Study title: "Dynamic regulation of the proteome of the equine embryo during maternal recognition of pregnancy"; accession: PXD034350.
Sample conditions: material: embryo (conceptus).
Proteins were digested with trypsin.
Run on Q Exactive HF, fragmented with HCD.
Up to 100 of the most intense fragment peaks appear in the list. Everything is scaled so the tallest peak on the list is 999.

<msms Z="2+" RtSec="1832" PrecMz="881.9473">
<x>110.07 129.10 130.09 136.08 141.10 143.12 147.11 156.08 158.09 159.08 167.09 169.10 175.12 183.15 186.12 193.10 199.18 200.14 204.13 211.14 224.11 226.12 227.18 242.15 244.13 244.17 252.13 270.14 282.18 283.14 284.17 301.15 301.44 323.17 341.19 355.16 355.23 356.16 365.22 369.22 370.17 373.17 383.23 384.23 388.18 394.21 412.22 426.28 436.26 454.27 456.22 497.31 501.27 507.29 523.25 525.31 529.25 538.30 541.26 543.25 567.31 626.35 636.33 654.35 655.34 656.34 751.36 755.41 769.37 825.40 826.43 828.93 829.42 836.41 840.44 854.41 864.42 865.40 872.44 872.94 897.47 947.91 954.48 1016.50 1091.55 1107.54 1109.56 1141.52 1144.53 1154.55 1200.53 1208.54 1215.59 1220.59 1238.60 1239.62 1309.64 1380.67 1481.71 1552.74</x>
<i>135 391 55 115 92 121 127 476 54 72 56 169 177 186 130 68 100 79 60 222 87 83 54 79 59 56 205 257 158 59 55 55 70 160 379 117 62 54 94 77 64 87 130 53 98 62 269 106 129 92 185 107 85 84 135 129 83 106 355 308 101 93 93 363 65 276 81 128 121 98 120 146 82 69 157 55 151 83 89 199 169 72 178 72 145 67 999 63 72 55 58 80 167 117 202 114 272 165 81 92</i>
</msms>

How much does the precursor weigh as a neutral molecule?
First m/z − 1.00728, then × 2: 1761.880 Da.

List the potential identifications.
  LPATAAEPDAAVLSN(deam)GKH, near certain, 99%

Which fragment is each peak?
110.07  Imm-H
141.10  int PA-CO
156.08  y1
169.10  int PA
183.15  a2
186.12  int GK
211.14  b2
226.12  int ATA-H2O
242.15  int AAV
244.13  int ATA
252.13  int PAT-H2O
270.14  int PAT
282.18  b3
284.17  y2
301.15  int N(deam)GK
355.16  int PDAA
355.23  a4
365.22  b4-H2O
373.17  int TAAE
383.23  b4
388.18  int SN(deam)GK
412.22  int PATAA
436.26  b5-H2O
454.27  b5
456.22  y4
507.29  b6-H2O
525.31  b6
541.26  int PATAAE
543.25  y5
626.35  a7
636.33  b7-H2O
654.35  b7
656.34  y6
755.41  y7
825.40  y17 2+
826.43  y8
872.94  p-H2O 2+
897.47  y9
1091.55  y11-H2O
1109.56  y11
1220.59  y12-H2O
1238.60  y12
1309.64  y13
1380.67  y14
1481.71  y15
1552.74  y16

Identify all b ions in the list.
b2, b3, b4, b5, b6 and b7.